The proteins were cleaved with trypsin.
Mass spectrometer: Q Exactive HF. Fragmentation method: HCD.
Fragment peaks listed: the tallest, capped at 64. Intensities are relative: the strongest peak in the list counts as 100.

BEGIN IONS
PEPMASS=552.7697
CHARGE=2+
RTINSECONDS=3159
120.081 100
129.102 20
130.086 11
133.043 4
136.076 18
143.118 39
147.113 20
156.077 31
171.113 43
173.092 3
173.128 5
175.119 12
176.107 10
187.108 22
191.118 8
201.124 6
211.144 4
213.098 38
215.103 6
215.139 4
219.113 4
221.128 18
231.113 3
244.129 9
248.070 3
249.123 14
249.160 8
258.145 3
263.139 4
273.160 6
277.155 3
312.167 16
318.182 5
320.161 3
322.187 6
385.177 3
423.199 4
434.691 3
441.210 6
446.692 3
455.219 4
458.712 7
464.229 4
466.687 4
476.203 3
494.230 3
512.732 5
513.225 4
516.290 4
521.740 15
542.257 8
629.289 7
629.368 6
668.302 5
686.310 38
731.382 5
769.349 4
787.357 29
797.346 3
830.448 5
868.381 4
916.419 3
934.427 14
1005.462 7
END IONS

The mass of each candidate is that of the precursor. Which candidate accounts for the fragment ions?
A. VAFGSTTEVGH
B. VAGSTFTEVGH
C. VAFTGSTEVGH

(C)

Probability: 0.99
Annotation:
- 120.081: Imm-F
- 143.118: a2
- 156.077: y1
- 171.113: b2
- 191.118: int. AF-28
- 213.098: y2
- 219.113: int. AF
- 221.128: int. FT-28
- 231.113: int. FT-18
- 249.123: int. FT
- 312.167: y3
- 318.182: b3
- 320.161: int. AFT
- 385.177: y8-18(2+)
- 423.199: y4-18
- 441.210: y4
- 458.712: y9-18(2+)
- 494.230: y10-18(2+)
- 542.257: y5
- 629.289: y6
- 668.302: y7-18
- 686.310: y7
- 769.349: y8-18
- 787.357: y8
- 916.419: y9-18
- 934.427: y9
- 1005.462: y10